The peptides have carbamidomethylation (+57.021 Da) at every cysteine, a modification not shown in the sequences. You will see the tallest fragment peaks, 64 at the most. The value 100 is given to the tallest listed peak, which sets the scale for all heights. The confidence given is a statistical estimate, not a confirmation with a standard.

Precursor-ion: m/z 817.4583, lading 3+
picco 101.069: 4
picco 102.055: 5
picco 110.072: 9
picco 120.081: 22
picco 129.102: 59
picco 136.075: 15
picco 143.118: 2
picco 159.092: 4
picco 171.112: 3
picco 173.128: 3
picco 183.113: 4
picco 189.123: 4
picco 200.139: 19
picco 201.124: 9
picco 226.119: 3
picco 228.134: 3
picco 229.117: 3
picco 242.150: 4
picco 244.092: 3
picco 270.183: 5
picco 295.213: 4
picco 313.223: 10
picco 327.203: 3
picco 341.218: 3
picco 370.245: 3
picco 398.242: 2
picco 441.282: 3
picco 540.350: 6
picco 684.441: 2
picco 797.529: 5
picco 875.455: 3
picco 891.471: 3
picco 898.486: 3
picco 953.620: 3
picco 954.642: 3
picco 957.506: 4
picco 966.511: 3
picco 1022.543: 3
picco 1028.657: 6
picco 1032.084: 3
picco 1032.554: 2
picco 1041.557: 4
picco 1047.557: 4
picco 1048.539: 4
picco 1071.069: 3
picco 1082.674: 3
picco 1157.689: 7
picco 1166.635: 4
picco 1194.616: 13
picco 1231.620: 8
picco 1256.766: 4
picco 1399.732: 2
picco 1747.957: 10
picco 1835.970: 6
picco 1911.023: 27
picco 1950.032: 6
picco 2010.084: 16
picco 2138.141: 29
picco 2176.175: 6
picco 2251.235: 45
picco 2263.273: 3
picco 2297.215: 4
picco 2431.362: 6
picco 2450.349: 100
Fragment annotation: y2 +LG 189.123; y11 1157.689; y12 +V 1256.766; y17 1747.957; y18 +Y 1911.023; y19 +V 2010.084; y21 +GA 2138.141; y22 +L 2251.235; b2 +AK 200.139; b3 +L 313.223; b4 +G 370.245; b5 +A 441.282; b6 +V 540.350; b11 1047.557; b12 +F 1194.616; y2-H2O 171.112; y9-H2O 953.620; y20-NH3++ 1032.554; b2-NH3 183.113; b3-H2O 295.213; b19-NH3++ 966.511; internal LS-CO 173.128; internal LS 201.124; internal GAV 228.134; internal VE 229.117; internal LGA 242.150; internal EGG 244.092; internal LGAV 341.218; immonium E 102.055; immonium F 120.081; immonium Y 136.075
Candidate: AKLGAVYTEGGFVEGVNKKLSLLG
How sure: fairly high
Other contenders: -
Calculated mass: 2449.3581 Da | Precursor error: -2.0 ppm | Share of listed intensity explained: 50% | Backbone bonds with an ion: 10 of 23 | Protein's organism: Mus musculus | Neutral mass: 2449.353 Da

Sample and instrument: Sample species: Mus musculus. The study asks whether raised plasma GLP-1 and PYY after bariatric surgery come from changes in gut hormone production. Peptides were profiled in stomach, intestinal regions and pancreas of mice after vertical sleeve gastrectomy or sham surgery. Sample conditions: extract: 80% acetonitrile supernatant, HLB solid phase extraction, reduced and alkylated peptides. No protease was used to prepare these peptides. The instrument was Q Exactive.